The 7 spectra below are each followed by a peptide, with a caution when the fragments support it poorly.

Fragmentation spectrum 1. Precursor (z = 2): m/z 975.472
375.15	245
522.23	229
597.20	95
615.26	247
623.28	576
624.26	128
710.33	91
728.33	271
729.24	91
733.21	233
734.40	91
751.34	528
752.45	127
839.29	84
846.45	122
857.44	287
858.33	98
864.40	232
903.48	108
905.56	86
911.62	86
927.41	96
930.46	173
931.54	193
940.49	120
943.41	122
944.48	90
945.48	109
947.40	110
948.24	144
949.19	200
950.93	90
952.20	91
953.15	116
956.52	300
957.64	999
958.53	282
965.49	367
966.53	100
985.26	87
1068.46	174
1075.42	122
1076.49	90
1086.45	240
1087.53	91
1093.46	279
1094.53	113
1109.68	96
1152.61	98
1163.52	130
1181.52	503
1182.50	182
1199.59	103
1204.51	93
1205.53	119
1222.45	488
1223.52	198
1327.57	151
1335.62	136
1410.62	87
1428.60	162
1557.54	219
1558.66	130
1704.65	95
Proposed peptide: (+42.01)-LSDQEIEQTLQTFEAR - 75%
Precursor neutral mass: 1948.929 Da
Fragment matches:
mz,ion
375.15,y3
522.23,y4
597.20,b5-H2O
615.26,b5
623.28,y5
624.26,y5 iso1
710.33,b6-H2O
728.33,b6
729.24,b6 iso1
751.34,y6
752.45,y6 iso1
839.29,b7-H2O
846.45,y7-H2O
857.44,b7
858.33,b7 iso1
864.40,y7
965.49,y8
985.26,b8
1068.46,b9-H2O
1086.45,b9
1087.53,b9 iso1
1093.46,y9
1094.53,y9 iso1
1181.52,b10-H2O
1199.59,b10
1204.51,y10-H2O
1205.53,y10-NH3
1222.45,y10
1223.52,y10 iso1
1327.57,b11
1335.62,y11
1410.62,b12-H2O
1428.60,b12
1704.65,b14

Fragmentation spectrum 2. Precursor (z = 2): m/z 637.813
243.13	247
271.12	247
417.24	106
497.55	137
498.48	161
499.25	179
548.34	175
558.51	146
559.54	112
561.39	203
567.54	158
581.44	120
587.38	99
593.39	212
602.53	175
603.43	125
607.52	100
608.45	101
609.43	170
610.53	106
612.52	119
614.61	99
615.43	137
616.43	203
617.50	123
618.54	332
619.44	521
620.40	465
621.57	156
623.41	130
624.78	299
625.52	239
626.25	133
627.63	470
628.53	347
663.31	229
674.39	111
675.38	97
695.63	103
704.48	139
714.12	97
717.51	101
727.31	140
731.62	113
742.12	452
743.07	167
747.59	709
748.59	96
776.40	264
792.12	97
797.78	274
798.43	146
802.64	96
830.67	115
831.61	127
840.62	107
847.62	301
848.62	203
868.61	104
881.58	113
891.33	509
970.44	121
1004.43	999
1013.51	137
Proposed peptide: (+26.02)-IMIDLDGTENK - 65%
Precursor neutral mass: 1273.611 Da
Fragment matches:
mz,ion
243.13,a2 or y2-H2O
271.12,b2
499.25,b4
548.34,y5
663.31,y6
727.31,b6
776.40,y7
891.33,y8
1004.43,y9

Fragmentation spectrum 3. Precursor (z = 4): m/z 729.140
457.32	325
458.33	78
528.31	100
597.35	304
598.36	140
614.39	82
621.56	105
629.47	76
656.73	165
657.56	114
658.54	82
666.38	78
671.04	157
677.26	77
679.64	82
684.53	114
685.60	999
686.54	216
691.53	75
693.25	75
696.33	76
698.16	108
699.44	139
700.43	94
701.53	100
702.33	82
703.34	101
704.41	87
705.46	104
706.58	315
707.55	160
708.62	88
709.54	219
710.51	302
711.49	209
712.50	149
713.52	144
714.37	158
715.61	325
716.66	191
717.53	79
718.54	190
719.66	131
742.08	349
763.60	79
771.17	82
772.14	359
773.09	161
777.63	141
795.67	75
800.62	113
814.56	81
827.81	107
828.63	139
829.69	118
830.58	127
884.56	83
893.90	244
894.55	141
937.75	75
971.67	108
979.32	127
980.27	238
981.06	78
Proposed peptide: MTPSSQHYLVITALGADRPGIVNTITR selected as M+2 - 90%
Precursor neutral mass: 2912.531 Da (M+2 peak)
Fragment matches:
mz,ion
457.32,y13 3+
629.47,b11 2+
685.60,y13 2+
703.34,y6
706.58,b13-H2O 2+
715.61,b13 2+
742.08,y14 2+
772.14,b14 2+
777.63,y15 2+
800.62,b15 2+
884.56,y17 2+ or b17-H2O 2+
971.67,b18 2+

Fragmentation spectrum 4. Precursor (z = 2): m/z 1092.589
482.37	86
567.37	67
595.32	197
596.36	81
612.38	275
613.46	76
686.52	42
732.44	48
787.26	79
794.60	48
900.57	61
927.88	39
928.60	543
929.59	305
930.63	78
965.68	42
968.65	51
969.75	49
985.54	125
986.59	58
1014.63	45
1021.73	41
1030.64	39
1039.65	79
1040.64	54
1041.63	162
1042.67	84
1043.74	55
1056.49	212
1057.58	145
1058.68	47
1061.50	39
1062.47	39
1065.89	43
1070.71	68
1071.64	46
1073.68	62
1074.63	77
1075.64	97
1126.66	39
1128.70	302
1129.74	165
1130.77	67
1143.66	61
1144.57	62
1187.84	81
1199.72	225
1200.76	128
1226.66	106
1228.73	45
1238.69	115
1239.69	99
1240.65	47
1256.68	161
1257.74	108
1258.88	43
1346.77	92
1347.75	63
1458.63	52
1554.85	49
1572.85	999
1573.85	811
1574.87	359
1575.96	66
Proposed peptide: AALENLPEFASLPVEELITK - 90%
Precursor neutral mass: 2183.163 Da; Specificity: one end was not made by the enzyme
Fragment matches:
mz,ion
482.37,b5-NH3
595.32,b6-NH3
596.36,b6-NH3 iso1
612.38,b6
613.46,b6 iso1
732.44,y6
900.57,y16 2+
928.60,y8
929.59,y8 iso1
968.65,b9-NH3
985.54,b9
986.59,b9 iso1
1021.73,y18 2+
1039.65,b10-NH3
1040.64,b10-NH3 iso1
1041.63,y9
1042.67,y9 iso1
1056.49,b10
1057.58,b10 iso1
1126.66,b11-NH3
1128.70,y10
1129.74,y10 iso1
1143.66,b11
1199.72,y11
1200.76,y11 iso1
1228.73,a12
1238.69,b12-H2O
1256.68,b12
1257.74,b12 iso1
1346.77,y12
1347.75,y12 iso1
1554.85,y14-H2O
1572.85,y14
1573.85,y14 iso1

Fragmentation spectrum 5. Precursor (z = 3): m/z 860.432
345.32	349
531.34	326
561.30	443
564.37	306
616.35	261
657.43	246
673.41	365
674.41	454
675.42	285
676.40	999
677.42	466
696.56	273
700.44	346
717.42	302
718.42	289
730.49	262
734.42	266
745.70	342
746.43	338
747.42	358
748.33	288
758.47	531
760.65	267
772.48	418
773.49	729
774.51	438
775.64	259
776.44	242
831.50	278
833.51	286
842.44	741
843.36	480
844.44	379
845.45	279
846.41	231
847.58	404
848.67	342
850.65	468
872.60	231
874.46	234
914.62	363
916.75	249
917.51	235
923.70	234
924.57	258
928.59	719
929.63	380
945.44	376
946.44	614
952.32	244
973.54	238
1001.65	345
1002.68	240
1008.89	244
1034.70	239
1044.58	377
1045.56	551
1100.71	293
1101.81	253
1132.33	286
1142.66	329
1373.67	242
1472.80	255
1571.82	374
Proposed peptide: LDIATGETIEFAEVLMVAN(+0.98)GEEVK - 60%; LDIATGETIEFAEVLMVANGEEVK selected as M+1 - 15%
Deamidation and a 13C precursor both add about 1 Da.
Precursor neutral mass: 2578.274 Da
Fragment matches for the leading candidate:
mz,ion
561.30,y5
676.40,y6
677.42,y6 iso1
700.44,b7
730.49,y7-NH3
745.70,b14 2+
747.42,y7
833.51,y15 2+
914.62,b9

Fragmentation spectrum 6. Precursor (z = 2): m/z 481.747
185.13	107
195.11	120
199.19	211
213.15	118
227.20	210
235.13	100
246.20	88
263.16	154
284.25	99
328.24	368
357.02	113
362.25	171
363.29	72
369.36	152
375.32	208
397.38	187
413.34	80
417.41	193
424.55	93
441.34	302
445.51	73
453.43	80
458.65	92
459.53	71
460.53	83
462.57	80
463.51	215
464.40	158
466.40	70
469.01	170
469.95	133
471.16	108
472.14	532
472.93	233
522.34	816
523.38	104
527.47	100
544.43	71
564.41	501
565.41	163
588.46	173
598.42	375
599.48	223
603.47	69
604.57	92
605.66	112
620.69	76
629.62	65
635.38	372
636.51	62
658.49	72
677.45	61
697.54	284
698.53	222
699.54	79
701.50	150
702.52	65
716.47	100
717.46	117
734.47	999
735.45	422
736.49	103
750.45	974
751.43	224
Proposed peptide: (+42.01)-VADLFEAR - 85%
Precursor neutral mass: 961.479 Da
Fragment matches:
mz,ion
185.13,a2
195.11,b2-H2O
213.15,b2
246.20,y2
328.24,b3
375.32,y3
441.34,b4
522.34,y4
523.38,y4 iso1
588.46,b5
635.38,y5
636.51,y5 iso1
717.46,b6
750.45,y6
751.43,y6 iso1

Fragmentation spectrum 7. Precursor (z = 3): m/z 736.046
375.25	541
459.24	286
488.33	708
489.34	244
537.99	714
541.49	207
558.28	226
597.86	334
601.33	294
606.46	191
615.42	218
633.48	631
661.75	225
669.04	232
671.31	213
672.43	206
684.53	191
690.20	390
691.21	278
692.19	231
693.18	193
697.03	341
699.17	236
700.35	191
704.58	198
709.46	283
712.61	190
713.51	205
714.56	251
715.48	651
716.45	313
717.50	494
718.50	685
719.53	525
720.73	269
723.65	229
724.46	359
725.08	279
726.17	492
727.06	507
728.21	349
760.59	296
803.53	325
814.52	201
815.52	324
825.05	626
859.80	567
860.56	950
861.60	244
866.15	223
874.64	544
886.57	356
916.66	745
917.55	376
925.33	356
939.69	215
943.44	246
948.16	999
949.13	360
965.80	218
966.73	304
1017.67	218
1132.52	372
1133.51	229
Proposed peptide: (+26.02)-DGIFVEDKDSPYVNLIVTR - 50%
Precursor neutral mass: 2205.116 Da
Fragment matches:
mz,ion
375.25,y3
459.24,b4
488.33,y4
489.34,y4 iso1
537.99,y9 2+
558.28,b5
601.33,y5
606.46,b11-H2O 2+
615.42,b11 2+
697.03,b12 2+
715.48,y6
716.45,y6 iso1
760.59,y13 2+
803.53,b14 2+
814.52,y7
825.05,y14 2+
859.80,b15 2+
874.64,y15 2+
916.66,b16 2+
948.16,y16 2+
1132.52,b10
1133.51,b10 iso1

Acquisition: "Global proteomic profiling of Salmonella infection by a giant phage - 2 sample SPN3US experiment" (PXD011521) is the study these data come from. The study profiles the proteome of Salmonella enterica serovar Typhimurium cells infected with the giant phage SPN3US. It compares them with an uninfected culture at 20 minutes post infection. Each sample's gel lane was cut into six slices that were analysed separately. Cells pelleted and boiled in SDS buffer; SDS-PAGE with six gel slices per lane; TCEP reduction, iodoacetamide alkylation, trypsin digestion; label-free HPLC-ESI-MS/MS on an LTQ Orbitrap Velos Pro. The protein sample was treated with trypsin for digestion. Acquired on LTQ Orbitrap Velos. Fragment tolerance: 0.5 m/z.